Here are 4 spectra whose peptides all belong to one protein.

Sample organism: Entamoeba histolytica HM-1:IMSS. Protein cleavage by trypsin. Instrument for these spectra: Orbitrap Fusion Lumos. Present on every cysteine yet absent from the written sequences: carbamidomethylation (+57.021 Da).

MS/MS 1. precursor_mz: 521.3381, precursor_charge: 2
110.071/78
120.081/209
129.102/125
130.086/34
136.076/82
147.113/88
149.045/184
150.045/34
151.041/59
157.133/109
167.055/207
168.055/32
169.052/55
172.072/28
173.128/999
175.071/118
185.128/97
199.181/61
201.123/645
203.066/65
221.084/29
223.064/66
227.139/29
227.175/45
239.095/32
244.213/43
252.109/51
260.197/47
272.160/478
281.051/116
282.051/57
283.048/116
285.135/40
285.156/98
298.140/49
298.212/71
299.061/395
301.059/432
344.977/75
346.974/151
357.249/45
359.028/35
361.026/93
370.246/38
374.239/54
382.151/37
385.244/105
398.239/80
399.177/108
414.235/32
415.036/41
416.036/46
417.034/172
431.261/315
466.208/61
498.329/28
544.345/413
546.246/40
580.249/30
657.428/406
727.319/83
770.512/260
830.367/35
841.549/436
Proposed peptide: SLALIIGNLK (almost certain, 99%)
Fragment annotation:
129.10	y1-H2O
130.09	y1-NH3
147.11	y1
157.13	internal-LA-CO
172.07	internal-GN
173.13	a2
185.13	internal-LA
199.18	internal-LI-CO
201.12	b2
227.18	internal-LI
260.20	y2
272.16	b3
285.16	internal-IGN
298.21	internal-LAL
357.25	a4
374.24	y3
385.24	b4
398.24	internal-IIGN
414.24	y4-NH3
431.26	y4
498.33	b5
544.35	y5
657.43	y6
770.51	y7
841.55	y8

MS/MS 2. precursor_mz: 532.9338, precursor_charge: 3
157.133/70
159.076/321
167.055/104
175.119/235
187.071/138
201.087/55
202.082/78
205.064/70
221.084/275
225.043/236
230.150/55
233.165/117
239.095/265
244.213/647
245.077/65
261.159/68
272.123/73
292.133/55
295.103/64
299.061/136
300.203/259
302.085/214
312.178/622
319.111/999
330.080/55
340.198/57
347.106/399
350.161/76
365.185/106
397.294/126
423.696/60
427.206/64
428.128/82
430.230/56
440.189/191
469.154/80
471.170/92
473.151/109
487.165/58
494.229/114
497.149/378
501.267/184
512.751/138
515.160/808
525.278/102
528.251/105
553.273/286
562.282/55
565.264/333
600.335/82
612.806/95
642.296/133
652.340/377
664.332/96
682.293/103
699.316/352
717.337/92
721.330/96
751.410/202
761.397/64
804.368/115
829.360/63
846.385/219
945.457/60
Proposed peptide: SNTHIVVFGNTDHR (almost certain, 99%)
Fragment annotation:
175.12	y1
202.08	b2
312.18	y2
350.16	y6²⁺
423.70	y7²⁺
427.21	y3
440.19	b4
525.28	a5
528.25	y4
553.27	b5
642.30	y5
652.34	b6
682.29	y6-NH3
699.32	y6
751.41	b7
829.36	y7-NH3
846.39	y7
945.46	y8

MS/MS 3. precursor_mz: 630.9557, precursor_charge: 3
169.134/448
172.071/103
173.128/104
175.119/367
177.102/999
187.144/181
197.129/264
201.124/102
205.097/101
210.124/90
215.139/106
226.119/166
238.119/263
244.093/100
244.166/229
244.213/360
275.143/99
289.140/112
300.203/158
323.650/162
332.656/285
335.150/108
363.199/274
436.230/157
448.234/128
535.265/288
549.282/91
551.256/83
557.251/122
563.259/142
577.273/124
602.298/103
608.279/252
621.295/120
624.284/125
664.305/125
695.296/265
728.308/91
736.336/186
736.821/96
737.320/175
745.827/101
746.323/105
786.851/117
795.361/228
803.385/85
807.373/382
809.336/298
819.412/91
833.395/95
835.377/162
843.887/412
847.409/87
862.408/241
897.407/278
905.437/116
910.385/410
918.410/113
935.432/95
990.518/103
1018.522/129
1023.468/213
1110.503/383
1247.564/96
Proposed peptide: GFPVENHSLTNCSICR (almost certain, 99%)
Fragment annotation:
169.13	internal-PV-CO
173.13	internal-SL-CO
175.12	y1
177.10	a2
187.14	internal-LT-CO
197.13	internal-PV
201.12	internal-SL
205.10	b2
215.14	internal-LT
244.09	internal-EN
335.15	y2
448.23	y3
535.27	y4
577.27	internal-PVENH
624.28	y10²⁺
664.31	internal-PVENHS
695.30	y5
736.82	y12-H2O²⁺
737.32	y12-NH3²⁺
745.83	y12²⁺
746.32	y12²⁺+i
786.85	y13-NH3²⁺
795.36	y13²⁺
809.34	y6
835.38	y14-NH3²⁺
843.89	y14²⁺
910.39	y7
1023.47	y8
1110.50	y9
1247.56	y10

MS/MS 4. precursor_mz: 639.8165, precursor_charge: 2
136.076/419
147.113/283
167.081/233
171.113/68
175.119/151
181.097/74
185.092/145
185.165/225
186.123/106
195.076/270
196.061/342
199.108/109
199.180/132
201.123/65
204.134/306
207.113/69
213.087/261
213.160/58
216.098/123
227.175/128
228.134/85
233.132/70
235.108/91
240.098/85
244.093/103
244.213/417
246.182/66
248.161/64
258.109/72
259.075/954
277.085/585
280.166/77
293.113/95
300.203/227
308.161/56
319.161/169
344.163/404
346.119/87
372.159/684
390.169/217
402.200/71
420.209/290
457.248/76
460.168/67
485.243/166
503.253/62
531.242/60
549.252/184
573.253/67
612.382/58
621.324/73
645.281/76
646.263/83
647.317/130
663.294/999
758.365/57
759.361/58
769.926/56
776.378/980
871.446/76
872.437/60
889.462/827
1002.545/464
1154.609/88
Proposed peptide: EM(+15.99)ILINETDGK (almost certain, 99%)
Fragment annotation:
147.11	y1
186.12	y2-H2O
199.18	internal-IL-CO
204.13	y2
213.09	b2-CH4SO
216.10	internal-NE-CO
227.18	internal-IL
228.13	internal-IN
244.09	internal-NE
259.08	b2-H2O
277.09	b2
319.16	y3
372.16	b3-H2O
390.17	b3
402.20	y4-H2O
420.21	y4
460.17	internal-NETD
485.24	b4-H2O
503.25	b4
531.24	y5-H2O
549.25	y5
645.28	y6-H2O
646.26	y6-NH3
663.29	y6
758.37	y7-H2O
776.38	y7
871.45	y8-H2O
872.44	y8-NH3
889.46	y8
1002.55	y9

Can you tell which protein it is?
Rhodanese domain-containing protein (EHI_177300, C4LY34).

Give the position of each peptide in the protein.
SLALIIGNLK (80-89), SNTHIVVFGNTDHR (350-363), GFPVENHSLTNCSICR (403-418), EMILINETDGK (537-547).

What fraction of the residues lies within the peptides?
8% of the sequence (51 out of 610 residues).